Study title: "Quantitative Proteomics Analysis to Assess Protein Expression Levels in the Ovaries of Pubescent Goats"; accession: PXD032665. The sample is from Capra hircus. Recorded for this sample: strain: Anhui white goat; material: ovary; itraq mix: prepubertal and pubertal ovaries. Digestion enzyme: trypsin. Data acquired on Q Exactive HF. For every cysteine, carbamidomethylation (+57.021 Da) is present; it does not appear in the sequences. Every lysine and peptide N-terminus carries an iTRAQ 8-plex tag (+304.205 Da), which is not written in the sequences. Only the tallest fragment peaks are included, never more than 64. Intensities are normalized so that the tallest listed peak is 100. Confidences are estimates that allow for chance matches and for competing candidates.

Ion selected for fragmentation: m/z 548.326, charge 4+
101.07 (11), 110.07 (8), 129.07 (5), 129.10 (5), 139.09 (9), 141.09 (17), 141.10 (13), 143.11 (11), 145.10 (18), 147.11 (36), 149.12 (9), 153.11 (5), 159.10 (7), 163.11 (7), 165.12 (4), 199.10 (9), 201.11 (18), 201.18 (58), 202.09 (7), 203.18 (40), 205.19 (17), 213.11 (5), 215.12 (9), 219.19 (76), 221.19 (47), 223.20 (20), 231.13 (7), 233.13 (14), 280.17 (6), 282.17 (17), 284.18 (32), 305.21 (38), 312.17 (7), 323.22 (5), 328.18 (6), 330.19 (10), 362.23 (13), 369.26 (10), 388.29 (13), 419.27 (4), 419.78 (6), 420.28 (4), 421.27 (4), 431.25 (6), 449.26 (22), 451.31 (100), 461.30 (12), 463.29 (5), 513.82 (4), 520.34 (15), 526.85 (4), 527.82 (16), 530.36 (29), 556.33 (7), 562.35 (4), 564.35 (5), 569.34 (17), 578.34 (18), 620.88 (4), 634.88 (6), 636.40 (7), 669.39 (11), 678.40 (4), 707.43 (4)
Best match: KTSETLSQAGQK
Posterior probability: 0.99
Modifications: only the fixed ones | Elemental formula: C73[13C]21H164N25[15N]3O30 | Theoretical neutral mass: 2189.2784 Da | Bond coverage: 10 of 11 | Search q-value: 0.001 | Protein: Tumor protein D52 (TPD52, A0A8C2Y372) | Residues: 138-149 | Species: Capra hircus | Residues the ladder does not order: G10-Q11
Matched peaks: 451.31 is y1 | 305.21 is whole tag | 578.34 is b5^2 | 569.34 is b5-18^2 | 527.82 is b4^2 | 669.39 is b7-18^2 | 101.07 is immonium Q | 369.26 is b1^2 | 636.40 is y3 | 419.78 is b2^2 | 634.88 is b6^2 | 463.29 is b3^2 | 707.43 is y4 | 678.40 is b7^2 | 562.35 is y2-17